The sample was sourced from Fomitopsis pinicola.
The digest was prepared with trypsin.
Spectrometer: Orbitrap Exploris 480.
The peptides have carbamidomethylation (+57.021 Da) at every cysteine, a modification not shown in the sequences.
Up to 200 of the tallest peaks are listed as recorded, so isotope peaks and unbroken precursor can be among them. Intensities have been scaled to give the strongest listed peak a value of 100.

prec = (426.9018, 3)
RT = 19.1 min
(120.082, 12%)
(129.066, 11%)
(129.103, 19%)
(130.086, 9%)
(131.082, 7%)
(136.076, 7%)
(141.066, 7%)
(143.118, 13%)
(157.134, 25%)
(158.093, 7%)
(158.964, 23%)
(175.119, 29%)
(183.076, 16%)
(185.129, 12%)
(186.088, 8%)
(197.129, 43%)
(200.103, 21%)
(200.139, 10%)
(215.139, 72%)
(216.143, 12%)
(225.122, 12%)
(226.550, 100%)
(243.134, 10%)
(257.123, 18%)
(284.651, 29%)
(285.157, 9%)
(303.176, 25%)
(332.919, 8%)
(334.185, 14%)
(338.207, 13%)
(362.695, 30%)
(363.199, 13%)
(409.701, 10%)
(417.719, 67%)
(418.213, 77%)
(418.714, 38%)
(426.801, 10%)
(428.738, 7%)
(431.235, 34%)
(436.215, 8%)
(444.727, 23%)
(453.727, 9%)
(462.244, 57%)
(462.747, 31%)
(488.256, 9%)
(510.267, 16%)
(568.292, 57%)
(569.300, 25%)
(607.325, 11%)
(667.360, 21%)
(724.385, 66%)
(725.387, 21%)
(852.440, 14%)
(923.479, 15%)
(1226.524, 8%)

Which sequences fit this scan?
ELLAQGVHQQR, near certain

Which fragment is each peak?
y1 (175.12), y2 (303.18), y3 (431.24), y4 (568.29), y4²⁺ (284.65), y5 (667.36), y5²⁺ (334.19), y6 (724.39), y6²⁺ (362.70), y7 (852.44), y8 (923.48), y8²⁺ (462.24), b2 (243.13), y1-NH3 (158.09), y7-NH3²⁺ (418.21), y8-NH3²⁺ (453.73), y9-NH3²⁺ (510.27), b2-H2O (225.12), b3-H2O (338.21), a2 (215.14), LA-CO internal (157.13), LA internal (185.13), QG internal (186.09), AQ internal (200.10), QQ internal (257.12), QGV internal (285.16), a2 13C (216.14), y6²⁺ 13C (363.20), y7-NH3²⁺ 13C (418.71), y8²⁺ 13C (462.75), y4 13C (569.30), y6 13C (725.39)

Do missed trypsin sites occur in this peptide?
Zero.

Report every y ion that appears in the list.
y1, y2, y3, y4, y5, y6, y7 and y8.